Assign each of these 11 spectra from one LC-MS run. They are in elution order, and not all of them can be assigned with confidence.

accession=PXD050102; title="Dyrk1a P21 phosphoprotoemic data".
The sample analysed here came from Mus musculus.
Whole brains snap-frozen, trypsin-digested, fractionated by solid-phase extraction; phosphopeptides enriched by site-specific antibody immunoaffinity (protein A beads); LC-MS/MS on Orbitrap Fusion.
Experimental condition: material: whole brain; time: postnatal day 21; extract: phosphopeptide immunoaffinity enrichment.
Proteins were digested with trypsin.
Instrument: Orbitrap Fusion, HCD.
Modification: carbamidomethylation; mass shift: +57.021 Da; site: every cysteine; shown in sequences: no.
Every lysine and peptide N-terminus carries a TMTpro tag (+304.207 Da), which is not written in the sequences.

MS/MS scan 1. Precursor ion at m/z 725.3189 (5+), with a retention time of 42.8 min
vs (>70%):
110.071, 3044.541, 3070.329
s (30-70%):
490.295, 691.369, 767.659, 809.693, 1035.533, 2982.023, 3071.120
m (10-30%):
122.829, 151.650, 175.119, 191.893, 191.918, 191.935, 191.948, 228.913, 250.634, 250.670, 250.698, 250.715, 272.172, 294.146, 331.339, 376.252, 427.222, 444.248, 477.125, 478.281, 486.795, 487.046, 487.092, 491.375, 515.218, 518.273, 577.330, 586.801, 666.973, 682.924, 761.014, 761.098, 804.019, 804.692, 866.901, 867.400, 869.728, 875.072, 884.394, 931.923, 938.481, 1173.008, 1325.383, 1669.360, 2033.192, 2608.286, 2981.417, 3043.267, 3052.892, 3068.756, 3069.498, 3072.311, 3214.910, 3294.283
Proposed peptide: ANSNLT[+79.9663]LTDT[+79.9663]EHENTETDHPSSLQNHPR
How sure: 0.45
Next best: ANSNLT[+79.9663]LT[+79.9663]DTEHENTETDHPSSLQNHPR, probability 0.40
Localization is not certain.
Neutral mass: 3621.558 Da
Fragment annotation (best match): y1 = 175.119, y2 = 272.172, y8 = 938.481, y9 = 1035.533, y9 2+ = 518.273, y10 2+ = 586.801, y15 2+ = 866.901, y17 3+ = 666.973, b1 = 376.252, b2 = 490.295, b3 = 577.330, b4 = 691.369, imm(H) = 110.071, y15 2+ isotope = 867.400

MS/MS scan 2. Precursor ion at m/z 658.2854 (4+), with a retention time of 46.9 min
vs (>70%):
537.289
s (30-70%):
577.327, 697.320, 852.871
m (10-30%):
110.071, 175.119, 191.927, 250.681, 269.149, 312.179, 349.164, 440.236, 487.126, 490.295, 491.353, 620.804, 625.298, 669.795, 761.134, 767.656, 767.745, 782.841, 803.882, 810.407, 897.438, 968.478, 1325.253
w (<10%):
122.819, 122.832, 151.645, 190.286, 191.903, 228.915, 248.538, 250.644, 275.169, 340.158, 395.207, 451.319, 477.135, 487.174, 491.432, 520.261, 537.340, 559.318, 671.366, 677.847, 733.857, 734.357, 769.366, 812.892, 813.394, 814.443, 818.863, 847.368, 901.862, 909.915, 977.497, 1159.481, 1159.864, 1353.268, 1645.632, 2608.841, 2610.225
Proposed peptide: AGGSPAS[+79.9663]YHGS[+79.9663]PEASLCPQHR
How sure: 0.90
Modifications: phosphorylation on S7 and phosphorylation on S11; Calculated mass: 2629.1107 Da; Neutral mass: 2629.112 Da
Fragment annotation: y1 = 175.119, y2 = 312.179, y3 = 440.236, y4 = 537.289, y4 2+ = 269.149, y5 = 697.320, y5 2+ = 349.164, y6 = 810.407, y7 = 897.438, y8 = 968.478, b3 = 490.295, b4 = 577.327, y4-NH3 = 520.261, b4-H2O = 559.318, b7-H3PO4 = 814.443, b8-H3PO4 = 977.497, b11-H3PO4 2+ = 669.795, b13-H3PO4 2+ = 782.841, b15-H2O 2+ = 901.862, imm(H) = 110.071

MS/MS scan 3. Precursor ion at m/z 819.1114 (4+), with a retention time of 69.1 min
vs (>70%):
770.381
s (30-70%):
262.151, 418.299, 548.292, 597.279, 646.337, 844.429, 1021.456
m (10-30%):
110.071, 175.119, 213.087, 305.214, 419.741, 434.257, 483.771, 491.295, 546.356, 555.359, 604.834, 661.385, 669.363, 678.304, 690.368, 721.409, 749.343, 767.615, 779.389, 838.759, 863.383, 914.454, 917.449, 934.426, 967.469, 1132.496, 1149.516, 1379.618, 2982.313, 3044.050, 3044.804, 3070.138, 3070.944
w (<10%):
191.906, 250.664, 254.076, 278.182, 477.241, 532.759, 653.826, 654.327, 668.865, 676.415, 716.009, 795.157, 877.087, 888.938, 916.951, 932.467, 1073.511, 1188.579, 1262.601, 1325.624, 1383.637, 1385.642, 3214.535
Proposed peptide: LQDS[+79.9663]SDPDTGSEEEVSSRLS[+79.9663]PPHSPR
How sure: 0.25
Next best: LQDSS[+79.9663]DPDTGSEEEVSSRLS[+79.9663]PPHSPR, probability 0.20; LQDS[+79.9663]SDPDTGS[+79.9663]EEEVSSRLSPPHSPR, probability 0.10; LQDSS[+79.9663]DPDTGS[+79.9663]EEEVSSRLSPPHSPR, probability 0.10
Localization is not certain.
Neutral mass: 3272.416 Da
Fragment annotation (best match): y1 = 175.119, y6 = 690.368, b1 = 418.299, b2 = 546.356, b3 = 661.385, y17-H3PO4 2+ = 916.951, y18-H3PO4 2+ = 967.469, y20-H3PO4 2+ = 1073.511, b6-H3PO4 = 932.467, imm(H) = 110.071, cleaved tag = 305.214, y17-H3PO4 2+ isotope = 917.449

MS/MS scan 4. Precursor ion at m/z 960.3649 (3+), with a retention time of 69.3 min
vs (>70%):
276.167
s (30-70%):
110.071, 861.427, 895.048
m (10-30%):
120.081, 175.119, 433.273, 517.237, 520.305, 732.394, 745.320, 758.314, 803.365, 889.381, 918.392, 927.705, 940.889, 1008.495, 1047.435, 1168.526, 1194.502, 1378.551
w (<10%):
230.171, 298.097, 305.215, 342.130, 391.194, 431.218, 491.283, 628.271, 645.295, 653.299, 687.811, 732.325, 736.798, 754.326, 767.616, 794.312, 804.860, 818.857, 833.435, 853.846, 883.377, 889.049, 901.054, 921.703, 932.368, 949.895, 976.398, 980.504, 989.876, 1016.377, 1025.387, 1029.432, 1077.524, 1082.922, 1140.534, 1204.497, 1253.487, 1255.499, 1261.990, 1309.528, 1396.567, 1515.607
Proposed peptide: QSPDEFCHS[+79.9663]DFEDASQGS[+79.9663]DTR
How sure: 0.98
Modifications: phosphorylation on S9 and phosphorylation on S18; Calculated mass: 2878.0751 Da; Neutral mass: 2878.073 Da
Fragment annotation: y1 = 175.119, y2 = 276.167, y3 = 391.194, y9 = 1016.377, b1 = 433.273, b2 = 520.305, b4 = 732.394, b5 = 861.427, b6 = 1008.495, b7 = 1168.526, b8 2+ = 653.299, b9 2+ = 736.798, b10 2+ = 794.312, b12 2+ = 932.368, b13 2+ = 989.876, b14 2+ = 1025.387, y5-H3PO4 = 517.237, y6-H3PO4 = 645.295, y7-H3PO4 = 732.325, y8-H3PO4 = 803.365, y9-H3PO4 = 918.392, y10-H3PO4 = 1047.435, y11-H3PO4 = 1194.502, y12-H3PO4 = 1309.528, b9-H3PO4 2+ = 687.811, b10-H3PO4 2+ = 745.320, b11-H3PO4 2+ = 818.857, b12-H3PO4 2+ = 883.377, b13-H3PO4 2+ = 940.889, b14-H3PO4 2+ = 976.398, b19-H3PO4 2+ = 1253.487, a5 = 833.435, a6 = 980.504, a7 = 1140.534, p-H3PO4 3+ = 927.705, CH internal = 298.097, PDE internal = 342.130, imm(H) = 110.071, imm(F) = 120.081, cleaved tag = 305.215

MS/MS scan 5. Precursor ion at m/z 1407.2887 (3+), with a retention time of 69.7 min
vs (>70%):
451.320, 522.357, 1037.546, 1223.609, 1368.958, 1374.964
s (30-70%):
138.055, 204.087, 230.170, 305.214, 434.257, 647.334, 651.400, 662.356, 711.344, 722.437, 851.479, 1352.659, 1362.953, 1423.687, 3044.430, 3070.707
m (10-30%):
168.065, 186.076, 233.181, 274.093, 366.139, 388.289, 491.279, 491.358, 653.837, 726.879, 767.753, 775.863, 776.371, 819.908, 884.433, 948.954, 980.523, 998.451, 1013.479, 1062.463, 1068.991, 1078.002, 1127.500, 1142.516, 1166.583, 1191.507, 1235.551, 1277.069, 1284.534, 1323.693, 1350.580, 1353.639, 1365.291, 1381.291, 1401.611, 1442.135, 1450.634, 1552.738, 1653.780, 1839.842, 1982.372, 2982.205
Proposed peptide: EGS[+79.9663]SEKDEGEQEEEEGETEAEGEGEEAEAK
How sure: 0.50
Next best: EGSS[+79.9663]EKDEGEQEEEEGETEAEGEGEEAEAK, probability 0.50
Localization is not certain.
Neutral mass: 4218.844 Da
Fragment annotation (best match): y1 = 451.320, y2 = 522.357, y3 = 651.400, y4 = 722.437, y5 = 851.479, y6 = 980.523, y7 = 1037.546, y8 = 1166.583, y9 = 1223.609, y10 = 1352.659, y11 = 1423.687, y12 = 1552.738, y13 = 1653.780, y15 = 1839.842, b1 = 434.257, b2 = 491.279, b6 2+ = 653.837, b7 2+ = 711.344, b8 2+ = 775.863, b4-H3PO4 = 647.334, b5-H3PO4 = 776.371, b7-H3PO4 = 1323.693, b7-H3PO4 2+ = 662.356, b8-H3PO4 2+ = 726.879, b10-H3PO4 2+ = 819.908, p-NH3 3+ = 1401.611, cleaved tag = 305.214

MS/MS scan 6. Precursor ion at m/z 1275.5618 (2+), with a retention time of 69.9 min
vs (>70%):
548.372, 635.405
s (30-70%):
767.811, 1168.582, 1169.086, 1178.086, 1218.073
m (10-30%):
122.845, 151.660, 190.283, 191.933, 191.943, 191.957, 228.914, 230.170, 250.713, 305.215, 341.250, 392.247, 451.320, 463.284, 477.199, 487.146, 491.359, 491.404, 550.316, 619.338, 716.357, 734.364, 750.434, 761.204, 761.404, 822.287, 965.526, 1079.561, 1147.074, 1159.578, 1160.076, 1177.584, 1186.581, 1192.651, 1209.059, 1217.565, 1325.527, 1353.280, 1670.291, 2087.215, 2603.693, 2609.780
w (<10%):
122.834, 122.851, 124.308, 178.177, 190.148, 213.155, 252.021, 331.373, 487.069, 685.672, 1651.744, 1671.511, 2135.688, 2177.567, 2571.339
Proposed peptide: SASS[+79.9663]DTS[+79.9663]EELNSQDSPK
How sure: 0.50
Next best: SASS[+79.9663]DT[+79.9663]SEELNSQDSPK, probability 0.40; SASSDT[+79.9663]S[+79.9663]EELNSQDSPK, probability 0.05
Localization is not certain.
Neutral mass: 2549.109 Da
Fragment annotation (best match): y1 = 451.320, y2 = 548.372, y3 = 635.405, y4 = 750.434, y6 = 965.526, y7 = 1079.561, y8 = 1192.651, b1 = 392.247, b2 = 463.284, b3 = 550.316, b4-H3PO4 = 619.338, b5-H3PO4 = 734.364, cleaved tag = 305.215

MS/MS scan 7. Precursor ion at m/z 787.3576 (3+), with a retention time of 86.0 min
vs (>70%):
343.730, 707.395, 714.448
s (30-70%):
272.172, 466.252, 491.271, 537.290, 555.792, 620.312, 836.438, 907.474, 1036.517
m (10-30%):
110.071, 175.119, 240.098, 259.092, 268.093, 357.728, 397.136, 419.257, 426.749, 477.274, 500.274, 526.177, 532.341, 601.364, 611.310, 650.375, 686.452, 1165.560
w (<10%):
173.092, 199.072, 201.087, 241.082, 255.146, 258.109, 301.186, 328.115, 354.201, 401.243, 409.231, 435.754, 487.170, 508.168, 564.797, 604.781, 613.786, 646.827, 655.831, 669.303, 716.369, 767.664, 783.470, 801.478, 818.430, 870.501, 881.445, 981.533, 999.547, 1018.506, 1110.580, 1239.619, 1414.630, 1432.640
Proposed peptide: NIS[+79.9663]LSS[+79.9663]EEEAEGLAGHPR
How sure: 0.95
Modifications: phosphorylation on S3 and phosphorylation on S6; Calculated mass: 2359.0419 Da; Neutral mass: 2359.051 Da
Fragment annotation: y1 = 175.119, y2 = 272.172, y3 = 409.231, y4 = 466.252, y5 = 537.290, y6 = 650.375, y7 = 707.395, y7 2+ = 354.201, y8 = 836.438, y9 = 907.474, y10 = 1036.517, y11 = 1165.560, b1 = 419.257, b2 = 532.341, y2-NH3 = 255.146, y8-H2O = 818.430, y10-H2O = 1018.506, b3-H3PO4 = 601.364, b4-H3PO4 = 714.448, b5-H3PO4 = 801.478, b5-H2O = 881.445, EA-CO internal = 173.092, EA internal = 201.087, AEG-H2O internal = 240.098, EE-H2O internal = 241.082, AEG internal = 258.109, EE internal = 259.092, imm(H) = 110.071

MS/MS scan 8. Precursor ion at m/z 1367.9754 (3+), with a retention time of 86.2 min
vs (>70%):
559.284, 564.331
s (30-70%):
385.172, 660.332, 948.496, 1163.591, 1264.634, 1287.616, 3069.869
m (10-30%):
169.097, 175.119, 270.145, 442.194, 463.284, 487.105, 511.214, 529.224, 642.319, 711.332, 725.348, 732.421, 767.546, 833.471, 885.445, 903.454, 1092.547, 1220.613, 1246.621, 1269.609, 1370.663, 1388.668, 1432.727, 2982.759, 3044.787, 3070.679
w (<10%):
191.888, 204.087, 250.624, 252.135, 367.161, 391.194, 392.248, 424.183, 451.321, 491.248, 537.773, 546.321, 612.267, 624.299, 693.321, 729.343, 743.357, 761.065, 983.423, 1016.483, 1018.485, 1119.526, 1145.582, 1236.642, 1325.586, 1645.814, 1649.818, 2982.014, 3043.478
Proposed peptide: SATPATDGSATPATDGSVT[+79.9663]PATDGSITPATDGSVTPATDR
How sure: 0.50
Next best: SATPATDGSATPATDGS[+79.9663]VTPATDGSITPATDGSVTPATDR, probability 0.25; SATPATDGSATPATDGSVTPAT[+79.9663]DGSITPATDGSVTPATDR, probability 0.10; SATPATDGSATPAT[+79.9663]DGSVTPATDGSITPATDGSVTPATDR, probability 0.05
Localization is not certain.
Neutral mass: 4100.904 Da
Fragment annotation (best match): y1 = 175.119, y3 = 391.194, y5 = 559.284, y6 = 660.332, y9 = 903.454, y10 = 1018.485, y11 = 1119.526, y13 = 1287.616, y14 = 1388.668, y17 = 1645.814, b1 = 392.248, b2 = 463.284, b3 = 564.331, b5 = 732.421, b6 = 833.471, b7 = 948.496, b9 = 1092.547, b10 = 1163.591, b11 = 1264.634, b13 = 1432.727, y6-H2O = 642.319, y9-H2O = 885.445, y13-H2O = 1269.609, y14-H2O = 1370.663, b3-H2O = 546.321, b10-H2O = 1145.582, b11-H2O = 1246.621, a11 = 1236.642, PA internal = 169.097, ATP-H2O internal = 252.135, ATP internal = 270.145, PATD internal = 385.172, PATDG internal = 442.194, PATDGS internal = 529.224

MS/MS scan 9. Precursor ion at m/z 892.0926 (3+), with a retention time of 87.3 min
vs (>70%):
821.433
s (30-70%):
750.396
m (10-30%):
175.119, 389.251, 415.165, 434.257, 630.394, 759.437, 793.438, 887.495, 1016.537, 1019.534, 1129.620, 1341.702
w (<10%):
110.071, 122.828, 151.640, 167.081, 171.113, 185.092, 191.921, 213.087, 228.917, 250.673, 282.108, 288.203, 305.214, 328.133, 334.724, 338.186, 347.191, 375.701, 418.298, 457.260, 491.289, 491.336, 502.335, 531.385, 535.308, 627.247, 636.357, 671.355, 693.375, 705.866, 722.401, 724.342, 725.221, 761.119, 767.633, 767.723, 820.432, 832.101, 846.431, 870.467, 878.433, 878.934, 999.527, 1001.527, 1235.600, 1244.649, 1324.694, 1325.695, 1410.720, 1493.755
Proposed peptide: ETTGGAPTM[+15.9949]S[+79.9663]PDLEQEQLTIR
How sure: 0.99
Modifications: oxidation on M9 and phosphorylation on S10; Calculated mass: 2673.2529 Da; Neutral mass: 2673.256 Da
Fragment annotation: y1 = 175.119, y2 = 288.203, y3 = 389.251, y4 = 502.335, y5 = 630.394, y6 = 759.437, y7 = 887.495, y8 = 1016.537, y9 = 1129.620, y10 = 1244.649, y11 = 1341.702, y11 2+ = 671.355, b1 = 434.257, b2 = 535.308, b3 = 636.357, b4 = 693.375, b5 = 750.396, b6 = 821.433, b8 = 1019.534, y7-NH3 = 870.467, y12-H3PO4 = 1410.720, y12-H3PO4 2+ = 705.866, y15-H3PO4 2+ = 878.433, b8-H2O = 1001.527, b10-H3PO4 = 1235.600, a5 = 722.401, a6 = 793.438, PD-CO internal = 185.092, PD internal = 213.087, PTM[+15.9949]S[+79.9663]PD internal = 725.221, cleaved tag = 305.214, y15-H3PO4 2+ isotope = 878.934

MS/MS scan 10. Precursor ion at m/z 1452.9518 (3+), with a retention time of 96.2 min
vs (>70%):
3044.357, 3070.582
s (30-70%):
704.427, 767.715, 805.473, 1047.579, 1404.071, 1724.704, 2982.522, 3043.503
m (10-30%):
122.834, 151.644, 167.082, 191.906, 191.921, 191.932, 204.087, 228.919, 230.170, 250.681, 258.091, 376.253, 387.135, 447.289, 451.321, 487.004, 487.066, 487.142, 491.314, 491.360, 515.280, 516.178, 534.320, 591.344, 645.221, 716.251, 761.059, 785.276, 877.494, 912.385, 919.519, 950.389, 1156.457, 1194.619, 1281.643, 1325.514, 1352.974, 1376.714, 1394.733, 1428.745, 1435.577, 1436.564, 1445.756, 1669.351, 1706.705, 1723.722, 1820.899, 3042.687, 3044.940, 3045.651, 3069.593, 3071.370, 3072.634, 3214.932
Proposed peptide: AASGITNQM[+15.9949]SIDELS[+79.9663]PCEEEAPSSPAEDEHNQNGNLD
How sure: 0.90
Modifications: oxidation on M9 and phosphorylation on S15; Calculated mass: 4355.8280 Da; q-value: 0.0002; Neutral mass: 4355.834 Da
Fragment annotation: y16 = 1723.722, b1 = 376.253, b2 = 447.289, b3 = 534.320, b4 = 591.344, b5 = 704.427, b6 = 805.473, b7 = 919.519, b8 = 1047.579, b9 = 1194.619, b10 = 1281.643, b11 = 1394.733, y13-NH3 = 1435.577, y16-NH3 = 1706.705, b11-H2O = 1376.714, b12-CH4SO = 1445.756, b15-H3PO4 = 1820.899, PCE internal = 387.135, PCEE internal = 516.178, PCEEE internal = 645.221

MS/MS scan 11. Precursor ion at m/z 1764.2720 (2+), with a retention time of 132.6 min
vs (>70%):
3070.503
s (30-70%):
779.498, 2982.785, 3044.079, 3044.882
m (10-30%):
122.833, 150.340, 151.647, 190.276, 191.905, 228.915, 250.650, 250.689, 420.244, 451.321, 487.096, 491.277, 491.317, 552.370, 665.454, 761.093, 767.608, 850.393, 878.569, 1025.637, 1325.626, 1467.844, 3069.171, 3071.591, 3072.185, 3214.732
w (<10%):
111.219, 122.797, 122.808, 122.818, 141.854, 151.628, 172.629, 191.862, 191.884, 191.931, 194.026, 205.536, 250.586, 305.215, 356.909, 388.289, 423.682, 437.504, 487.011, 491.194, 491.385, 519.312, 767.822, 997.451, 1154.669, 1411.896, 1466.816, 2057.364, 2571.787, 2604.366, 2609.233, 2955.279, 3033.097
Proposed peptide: DVM[+15.9949]SDET[+79.9663]NNEETES[+79.9663]PSQEFVNITK
How sure: 0.55
Next best: DVM[+15.9949]SDETNNEET[+79.9663]ES[+79.9663]PSQEFVNITK, probability 0.15; DVM[+15.9949]SDET[+79.9663]NNEET[+79.9663]ESPSQEFVNITK, probability 0.10
Localization is not certain.
Neutral mass: 3526.529 Da
Fragment annotation (best match): y1 = 451.321, y2 = 552.370, y3 = 665.454, y4 = 779.498, y5 = 878.569, y6 = 1025.637, y7 = 1154.669, y10 = 1466.816, b1 = 420.244, b2 = 519.312, b6 = 997.451, b5-H2O = 850.393, a2 = 491.317, cleaved tag = 305.215